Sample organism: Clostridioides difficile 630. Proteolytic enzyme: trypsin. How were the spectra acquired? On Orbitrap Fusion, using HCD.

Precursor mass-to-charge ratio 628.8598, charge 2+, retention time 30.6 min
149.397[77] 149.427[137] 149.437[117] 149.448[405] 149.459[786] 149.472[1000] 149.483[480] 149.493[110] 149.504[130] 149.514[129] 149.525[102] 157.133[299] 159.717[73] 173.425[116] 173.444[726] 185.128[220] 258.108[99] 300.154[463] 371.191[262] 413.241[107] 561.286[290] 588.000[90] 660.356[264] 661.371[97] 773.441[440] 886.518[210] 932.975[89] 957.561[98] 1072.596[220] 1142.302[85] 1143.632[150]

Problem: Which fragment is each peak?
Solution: 561.286 y5+ | 660.356 y6+ +V | 773.441 y7+ +L | 886.518 y8+ +I | 957.561 y9+ +A | 1072.596 y10+ +N[+0.9840] | 1143.632 y11+ +A | 185.128 b2+ +IA | 300.154 b3+ +N[+0.9840] | 371.191 b4+ +A | 157.133 a2+ | 258.108 int(AN[+0.9840]A) | 413.241 int(N[+0.9840]AIL)

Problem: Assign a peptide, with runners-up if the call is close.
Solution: IAN[+0.9840]AILVGDIEK [firm]

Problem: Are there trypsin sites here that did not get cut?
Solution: No missed sites.

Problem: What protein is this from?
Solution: Phosphate butyryltransferase (ptb, Q18CK4), residues 41 to 52.

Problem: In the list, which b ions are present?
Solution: b2, b3 and b4.